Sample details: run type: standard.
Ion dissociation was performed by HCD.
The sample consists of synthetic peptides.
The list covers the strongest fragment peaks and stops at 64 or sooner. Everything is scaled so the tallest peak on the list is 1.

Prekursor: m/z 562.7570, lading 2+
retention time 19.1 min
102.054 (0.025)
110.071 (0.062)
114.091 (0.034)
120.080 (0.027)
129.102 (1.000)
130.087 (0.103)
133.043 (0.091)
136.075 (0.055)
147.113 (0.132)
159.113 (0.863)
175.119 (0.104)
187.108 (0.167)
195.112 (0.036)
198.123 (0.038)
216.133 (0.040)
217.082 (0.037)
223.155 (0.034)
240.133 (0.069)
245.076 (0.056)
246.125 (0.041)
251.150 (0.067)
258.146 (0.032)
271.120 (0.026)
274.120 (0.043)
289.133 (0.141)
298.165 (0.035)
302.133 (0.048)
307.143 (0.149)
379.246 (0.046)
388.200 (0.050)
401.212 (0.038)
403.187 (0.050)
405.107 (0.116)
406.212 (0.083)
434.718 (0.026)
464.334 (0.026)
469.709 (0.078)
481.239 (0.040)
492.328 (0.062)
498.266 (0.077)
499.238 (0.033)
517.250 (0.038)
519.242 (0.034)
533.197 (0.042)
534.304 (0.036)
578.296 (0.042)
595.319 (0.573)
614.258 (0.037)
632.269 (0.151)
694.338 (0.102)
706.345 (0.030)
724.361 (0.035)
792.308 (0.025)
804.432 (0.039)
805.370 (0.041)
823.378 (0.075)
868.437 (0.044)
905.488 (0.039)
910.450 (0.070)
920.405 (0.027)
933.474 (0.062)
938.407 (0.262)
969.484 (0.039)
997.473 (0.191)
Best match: SVDEC[+57.0215]KVC[+57.0215]K - 99%
PTMs: carbamidomethylation on C5 and carbamidomethylation on C8 | Theoretical neutral mass: 1123.5002 Da | Precursor mass error: -0.7 ppm | Explained intensity: 58% | Bonds covered: 8 of 8 | Precursor neutral mass: 1123.499 Da | Residues whose order the peaks leave open: none
Assigned peaks:
* 129.102 = y1-H2O
* 159.113 = a2
* 938.407 = y7
* 187.108 = b2
* 307.143 = y2
* 289.133 = y2-H2O
* 147.113 = y1
* 405.107 = internal DEC[+57.0215]
* 130.087 = y1-NH3
* 694.338 = y5
* 133.043 = Imm-C(cam)
* 406.212 = y3
* 469.709 = y7(2+)
* 823.378 = y6
* 403.187 = y6-H2O(2+)
* 388.200 = y3-H2O
* 302.133 = b3
* 805.370 = y6-H2O
* 534.304 = y4
* 519.242 = y8(2+)
* 920.405 = y7-H2O
* 102.054 = Imm-E